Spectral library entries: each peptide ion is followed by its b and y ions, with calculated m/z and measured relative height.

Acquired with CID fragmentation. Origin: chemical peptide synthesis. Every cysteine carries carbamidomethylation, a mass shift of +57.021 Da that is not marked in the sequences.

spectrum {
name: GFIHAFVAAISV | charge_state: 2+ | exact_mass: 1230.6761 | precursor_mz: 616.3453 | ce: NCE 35
Product m/z;abundance;label
205.097;25;b2
318.181;9;b3
389.239;5;y4
455.240;1;b4
457.758;27;y9²⁺
460.277;8;y5
514.300;88;y10²⁺
526.277;1;b5
557.806;100;b11²⁺
559.345;6;y6
673.346;4;b6
772.414;14;b7
843.451;15;b8
914.488;55;b9
1027.572;86;b10
1114.604;2;b11
}

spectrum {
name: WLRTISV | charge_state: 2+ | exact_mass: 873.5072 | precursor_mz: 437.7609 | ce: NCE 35
Product m/z;abundance;label
205.118;68;y2
279.163;2;b4²⁺
300.171;21;b2
318.202;2;y3
335.705;4;b5²⁺
344.721;3;y6²⁺
379.221;41;b6²⁺
419.250;11;y4
456.272;11;b3
557.319;7;b4
575.351;90;y5
670.404;100;b5
688.435;31;y6
757.436;52;b6
}

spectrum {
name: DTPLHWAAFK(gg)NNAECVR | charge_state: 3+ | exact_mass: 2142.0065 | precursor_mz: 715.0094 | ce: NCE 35
Product m/z;abundance;label
274.187;2;y2
314.135;4;b3
375.682;4;b6²⁺
411.201;4;b7²⁺
427.219;6;b4
431.695;4;y7²⁺
434.218;28;y3
446.719;4;b8²⁺
520.253;9;b9²⁺
552.764;55;y8²⁺
563.261;72;y4
564.278;21;b5
626.299;55;y9²⁺
634.298;72;y5
641.322;38;b10²⁺
661.817;38;y10²⁺
697.336;98;y11²⁺
698.344;34;b11²⁺
748.341;53;y6
750.357;15;b6
755.365;11;b12²⁺
790.375;43;y12²⁺
790.884;15;b13²⁺
821.394;30;b7
855.405;13;b14²⁺
858.905;38;y13²⁺
862.384;83;y7
892.431;47;b8
915.447;9;y14²⁺
935.420;6;b15²⁺
963.973;100;y15²⁺
984.955;19;b16²⁺
1014.497;4;y16²⁺
1039.500;49;b9
1104.521;11;y8
}

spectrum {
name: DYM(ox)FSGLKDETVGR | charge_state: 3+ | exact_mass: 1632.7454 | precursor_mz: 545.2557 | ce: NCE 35
Product m/z;abundance;label
232.140;2;y2
279.098;5;b2
331.209;5;y3
402.714;9;y7²⁺
426.133;7;b3
432.257;10;y4
459.256;3;y8²⁺
479.721;2;b8²⁺
487.767;13;y9²⁺
531.283;13;y10²⁺
537.234;7;b9²⁺
561.299;3;y5
573.201;2;b4
601.755;6;b10²⁺
604.817;41;y11²⁺
652.279;4;b11²⁺
660.233;3;b5
676.326;7;y6
678.335;100;y12²⁺
701.813;1;b12²⁺
717.255;2;b6
759.867;1;y13²⁺
830.339;5;b7
}

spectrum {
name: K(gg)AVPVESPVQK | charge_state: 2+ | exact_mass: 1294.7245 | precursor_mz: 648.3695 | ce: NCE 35
Product m/z;abundance;label
314.182;10;b2
413.251;69;b3
471.293;4;y4
558.325;7;y5
609.372;3;b5
687.367;4;y6
738.414;5;b6
786.436;1;y7
825.446;3;b7
883.488;100;y8
982.557;17;y9
1021.568;2;b9
1149.626;2;b10
}

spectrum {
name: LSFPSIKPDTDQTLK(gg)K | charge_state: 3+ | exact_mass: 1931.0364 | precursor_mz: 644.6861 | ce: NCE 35
Product m/z;abundance;label
348.192;1;b3
389.251;1;y2
474.261;1;y7²⁺
502.335;2;y3
580.301;4;y9²⁺
601.309;2;b11²⁺
603.382;3;y4
700.891;2;y11²⁺
715.862;1;b13²⁺
731.441;2;y5
744.407;9;y12²⁺
792.933;100;y13²⁺
866.467;23;y14²⁺
893.473;2;b15²⁺
909.983;12;y15²⁺
}

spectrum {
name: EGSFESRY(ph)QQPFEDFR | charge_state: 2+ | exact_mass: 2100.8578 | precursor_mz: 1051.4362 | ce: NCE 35
Product m/z;abundance;label
322.187;93;y2
437.214;13;y3
566.257;7;y4
655.266;2;y9²⁺
695.277;3;b11²⁺
713.325;4;y5
733.317;3;y10²⁺
768.811;2;b12²⁺
776.833;82;y11²⁺
793.348;10;b7
810.378;100;y6
833.333;1;b13²⁺
841.354;4;y12²⁺
914.888;9;y13²⁺
938.437;16;y7
958.404;21;y14²⁺
964.380;2;b15²⁺
986.915;40;y15²⁺
1036.377;3;b8
1066.495;4;y8
1164.436;6;b9
1292.494;16;b10
1309.525;5;y9
1389.547;1;b11
1465.626;2;y10
1552.658;3;y11
1665.658;7;b13
1681.701;1;y12
1780.685;25;b14
1927.753;3;b15
}

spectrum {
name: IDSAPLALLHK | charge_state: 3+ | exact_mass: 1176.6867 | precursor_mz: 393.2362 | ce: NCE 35
Product m/z;abundance;label
199.132;2;y3²⁺
229.118;17;b2
255.674;2;y4²⁺
291.192;2;y5²⁺
387.187;13;b4
396.261;2;y7²⁺
431.779;4;y8²⁺
475.295;100;y9²⁺
484.240;2;b5
510.340;2;y4
532.809;67;y10²⁺
581.377;4;y5
668.361;1;b7
791.514;3;y7
}

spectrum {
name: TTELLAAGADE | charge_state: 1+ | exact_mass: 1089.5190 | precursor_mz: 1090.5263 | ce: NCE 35
Product m/z;abundance;label
391.146;1;y4
462.183;5;y5
533.220;25;y6
558.313;8;b5
629.350;33;b6
646.304;16;y7
700.388;54;b7
757.409;37;b8
759.388;14;y8
828.446;100;b9
888.431;9;y9
943.473;98;b10
}

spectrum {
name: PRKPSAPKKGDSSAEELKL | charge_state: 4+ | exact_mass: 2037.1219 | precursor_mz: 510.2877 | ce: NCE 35
Product m/z;abundance;label
254.161;2;b2
260.197;6;y2
319.193;10;b6²⁺
330.878;2;b9³⁺
351.705;2;y6²⁺
373.281;15;y3
382.256;5;b3
388.228;22;b11³⁺
417.239;7;b12³⁺
431.767;4;b8²⁺
435.573;2;y12³⁺
438.737;1;y8²⁺
446.249;14;b13³⁺
467.924;7;y13³⁺
469.928;14;b14³⁺
491.603;2;y14³⁺
495.814;3;b9²⁺
496.251;2;y9²⁺
502.324;9;y4
512.943;2;b15³⁺
552.965;2;y16³⁺
555.957;100;b16³⁺
581.838;12;b11²⁺
588.809;8;y11²⁺
593.651;32;b17³⁺
595.663;2;y17³⁺
625.354;5;b12²⁺
631.366;14;y5
636.350;20;b18³⁺
637.378;14;b6
668.870;8;b13²⁺
701.383;10;y13²⁺
702.403;8;y6
704.389;10;b14²⁺
768.910;5;b15²⁺
789.435;2;y7
833.431;19;b16²⁺
876.467;4;y8
889.973;16;b17²⁺
}

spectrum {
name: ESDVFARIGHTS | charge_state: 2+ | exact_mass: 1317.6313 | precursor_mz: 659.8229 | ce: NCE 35
Product m/z;abundance;label
207.098;3;y2
332.109;12;b3
344.156;7;y3
401.178;9;y4
403.196;10;b7²⁺
431.177;7;b4
444.738;6;y8²⁺
494.272;21;y9²⁺
514.262;15;y5
551.786;14;y10²⁺
556.778;65;b10²⁺
578.246;6;b5
595.302;16;y11²⁺
607.302;100;b11²⁺
649.283;1;b6
670.363;24;y6
741.400;53;y7
805.384;26;b7
888.469;82;y8
918.468;30;b8
975.489;24;b9
987.537;10;y9
1102.564;5;y10
1112.548;15;b10
}

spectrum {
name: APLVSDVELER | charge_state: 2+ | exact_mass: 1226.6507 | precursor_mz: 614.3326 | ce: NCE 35
Product m/z;abundance;label
282.181;12;b3
304.162;2;y2
381.250;16;b4
417.246;6;y3
468.282;4;b5
530.288;4;y9²⁺
546.288;9;y4
578.814;39;y10²⁺
583.309;7;b6
645.357;11;y5
682.377;3;b7
760.384;17;y6
811.420;4;b8
847.416;100;y7
924.504;2;b9
946.484;38;y8
1053.546;2;b10
1059.568;18;y9
}

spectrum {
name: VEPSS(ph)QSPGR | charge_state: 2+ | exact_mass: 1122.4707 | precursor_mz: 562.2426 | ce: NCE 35
Product m/z;abundance;label
229.118;3;b2
329.193;2;y3
399.661;9;y7²⁺
416.225;2;y4
448.187;100;y8²⁺
512.708;15;y9²⁺
544.284;3;y5
895.367;7;y8
}

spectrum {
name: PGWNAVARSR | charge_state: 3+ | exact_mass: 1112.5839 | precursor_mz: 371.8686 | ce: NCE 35
Product m/z;abundance;label
155.081;3;b2
294.682;2;y5²⁺
330.201;3;y6²⁺
341.161;1;b3
387.222;7;y7²⁺
480.262;42;y8²⁺
508.773;100;y9²⁺
}